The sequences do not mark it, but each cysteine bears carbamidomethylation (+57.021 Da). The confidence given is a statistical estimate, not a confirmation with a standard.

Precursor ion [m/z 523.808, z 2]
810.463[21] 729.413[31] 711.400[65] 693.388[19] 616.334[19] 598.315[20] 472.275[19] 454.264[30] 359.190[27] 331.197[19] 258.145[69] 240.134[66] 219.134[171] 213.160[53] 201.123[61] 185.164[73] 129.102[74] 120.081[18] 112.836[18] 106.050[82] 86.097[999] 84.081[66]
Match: EKTSGLLVLS
How sure: 0.99
Modified residues: none
Chemical formula: C46H83N11O16
Monoisotopic mass: 1045.6019 Da
Intensity explained: 90%
Backbone bonds with an ion: 6 of 9
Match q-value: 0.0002
Protein match: Superoxide dismutase (MTE01_29780, A0A4Y3QQS7)
Position in protein: 199-208
Peak labels: 84.081: imm. K-NH3, 86.097: imm. L/I, 106.050: y1, 185.164: internal-LV-CO, 201.123: y2-H2O, 213.160: internal-LV, 219.134: y2, 240.134: b2-H2O, 258.145: b2, 331.197: a3, 359.190: b3, 598.315: b6-H2O, 616.334: b6, 711.400: b7-H2O, 729.413: b7

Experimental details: The biological material was derived from Microbacterium sp. LEw-1055. Sample details: strain: Viu22. The protein sample was treated with trypsin for digestion. These spectra were measured on Q Exactive HF.